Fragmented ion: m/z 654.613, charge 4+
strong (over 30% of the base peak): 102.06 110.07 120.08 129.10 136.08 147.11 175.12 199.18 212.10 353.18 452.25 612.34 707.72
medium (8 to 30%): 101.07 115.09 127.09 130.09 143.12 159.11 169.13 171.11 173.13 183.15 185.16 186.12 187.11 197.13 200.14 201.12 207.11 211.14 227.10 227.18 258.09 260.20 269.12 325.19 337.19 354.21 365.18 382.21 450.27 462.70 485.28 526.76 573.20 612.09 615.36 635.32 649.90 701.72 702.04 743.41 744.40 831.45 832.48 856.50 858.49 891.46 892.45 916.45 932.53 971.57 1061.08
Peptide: LGPNLPC[Carbamidomethyl]EADIHTLILDKNQIIK
P(correct): 90%
Molecular formula: C116H195N31O35S; Theoretical neutral mass: 2614.4153 Da; Matched intensity: 39%; Protein's organism: Homo sapiens; Order not fixed by the main ion series: L1-G2, P3-N4, P6-C7, E8-A9, D10-H12, T13-I15, D17-I21
Labelled peaks:
- 147.11: y1+
- 260.20: y2+
- 858.49: y7+
- 971.57: y8+
- 649.90: y11++
- 832.48: y14++
- 932.53: y16++
- 1061.08: y18++
- 707.72: y18+++
- 612.09: y21++++
- 171.11: b2+
- 382.21: b4+
- 129.10: y1-H2O+
- 130.09: y1-NH3+
- 365.18: b4-NH3+
- 143.12: a2+
- 354.21: a4+
- 269.12: internal-GPN
- 325.19: internal-PNL
- 573.20: internal-PC[Carbamidomethyl]EAD
- 101.07: imm. Q
- 102.06: imm. E
- 110.07: imm. H
- 612.34: y21++++ isotope

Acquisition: This one is from Homo sapiens. Conditions of this sample: strain: primary erythroid progenitor (CFU-E) cells; material: whole cell lysate; clinical group: healthy donor; treatment: unstimulated, growth factor deprived; method: label-free LC-MS/MS, Q Exactive. The digesting enzyme was trypsin. Fragmentation was done with HCD.